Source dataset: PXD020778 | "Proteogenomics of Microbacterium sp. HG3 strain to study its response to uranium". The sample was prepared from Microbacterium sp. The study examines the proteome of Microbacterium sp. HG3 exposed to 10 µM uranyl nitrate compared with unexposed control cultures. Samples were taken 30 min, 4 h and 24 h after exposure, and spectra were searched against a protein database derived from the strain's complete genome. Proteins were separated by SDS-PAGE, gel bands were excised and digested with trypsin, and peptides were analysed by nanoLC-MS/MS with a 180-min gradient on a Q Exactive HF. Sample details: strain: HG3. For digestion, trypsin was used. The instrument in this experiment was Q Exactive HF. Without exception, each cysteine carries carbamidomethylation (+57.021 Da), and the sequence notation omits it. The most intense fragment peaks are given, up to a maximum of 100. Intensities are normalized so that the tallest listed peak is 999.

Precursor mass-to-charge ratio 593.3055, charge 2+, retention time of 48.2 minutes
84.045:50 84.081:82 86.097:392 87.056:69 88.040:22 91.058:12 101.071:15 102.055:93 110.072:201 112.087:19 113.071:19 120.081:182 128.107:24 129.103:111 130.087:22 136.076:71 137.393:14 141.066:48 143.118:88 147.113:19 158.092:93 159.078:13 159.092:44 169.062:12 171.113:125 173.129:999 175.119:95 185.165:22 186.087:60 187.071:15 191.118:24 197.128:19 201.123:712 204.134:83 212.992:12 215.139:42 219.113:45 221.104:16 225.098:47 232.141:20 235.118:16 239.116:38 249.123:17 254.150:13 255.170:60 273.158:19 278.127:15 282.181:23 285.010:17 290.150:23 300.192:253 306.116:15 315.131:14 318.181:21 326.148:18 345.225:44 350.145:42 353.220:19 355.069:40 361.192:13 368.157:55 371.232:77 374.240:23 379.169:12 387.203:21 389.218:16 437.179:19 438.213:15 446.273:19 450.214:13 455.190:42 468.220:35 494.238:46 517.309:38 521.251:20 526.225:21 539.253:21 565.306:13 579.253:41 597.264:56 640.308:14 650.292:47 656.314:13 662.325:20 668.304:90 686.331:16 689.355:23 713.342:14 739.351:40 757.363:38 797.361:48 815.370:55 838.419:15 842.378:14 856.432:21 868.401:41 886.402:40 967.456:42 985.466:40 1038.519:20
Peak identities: 173.129 a2; 201.123 b2; 300.192 b3; 171.113 internal VA; 175.119 y1; 158.092 y1-NH3; 143.118 internal VA-CO; 371.232 b4; 186.087 internal GQ; 815.370 y7; 84.045 imm(Q-NH3); 797.361 y7-H2O; 159.092 imm(W); 967.456 y9-H2O; 868.401 y8-H2O; 886.402 y8; 985.466 y9; 282.181 b3-H2O; 88.040 imm(D); 353.220 b4-H2O; 112.087 imm(R-NH3); 101.071 imm(Q); 361.192 y2; 565.306 b6-H2O
Shortlist: {"VTVAPDGGQWR": "98%"}
Theoretical neutral mass: 1184.5938 Da
Explained intensity: 50%
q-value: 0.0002